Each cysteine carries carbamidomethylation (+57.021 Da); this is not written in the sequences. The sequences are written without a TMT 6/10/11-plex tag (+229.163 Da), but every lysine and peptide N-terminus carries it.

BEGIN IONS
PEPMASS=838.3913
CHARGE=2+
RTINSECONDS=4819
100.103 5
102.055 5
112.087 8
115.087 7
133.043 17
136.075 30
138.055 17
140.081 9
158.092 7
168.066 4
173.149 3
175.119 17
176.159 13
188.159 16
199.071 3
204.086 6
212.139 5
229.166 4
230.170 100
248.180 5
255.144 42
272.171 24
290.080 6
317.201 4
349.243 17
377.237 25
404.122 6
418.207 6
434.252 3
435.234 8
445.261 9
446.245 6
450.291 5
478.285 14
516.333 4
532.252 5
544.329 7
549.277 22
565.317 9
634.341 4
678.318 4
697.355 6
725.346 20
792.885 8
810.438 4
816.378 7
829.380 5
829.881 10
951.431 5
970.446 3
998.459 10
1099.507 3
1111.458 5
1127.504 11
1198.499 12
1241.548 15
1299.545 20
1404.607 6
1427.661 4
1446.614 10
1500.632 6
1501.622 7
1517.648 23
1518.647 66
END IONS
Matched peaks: 175.119 y1 +R, 272.171 y2 +P, 435.234 y3 +Y, 549.277 y4 +N, 678.318 y5 +E, 951.431 y7 +LC, 1111.458 y8 +C, 1198.499 y9 +S, 1299.545 y10 +T, 377.237 b1 +F, 478.285 b2 +T, 565.317 b3 +S, 725.346 b4 +C, 998.459 b6 +LC, 1127.504 b7 +E, 1241.548 b8 +N, 1404.607 b9 +Y, 158.092 y1-NH3, 255.144 y2-NH3, 418.207 y3-NH3, 532.252 y4-NH3, 349.243 a1, 450.291 a2, 697.355 a4, 1099.507 a7, 829.380 precursor-H2O^2, 829.881 precursor-NH3^2, 290.080 internal CE, 404.122 internal CEN, 102.055 imm(E), 112.087 imm(R-NH3), 133.043 imm(C(cam)), 136.075 imm(Y), 230.170 cleaved tag
Top hit: FTSCLCENYPR (confidence 0.99)
PTMs: only the fixed ones; Elemental formula: C69[13C]4H111N18[15N]O22S2; Theoretical neutral mass: 1674.7697 Da; Error: -1.0 ppm; Cleavages seen: 9 of 10; Residues whose order the peaks leave open: L5-C6

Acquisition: Organism of origin: Equus caballus. The sample: material: saliva; mixed conditions: acute abdominal disease and healthy horses with pooled internal standard. Peptides were generated by digestion with trypsin. These spectra were measured on Q Exactive Plus.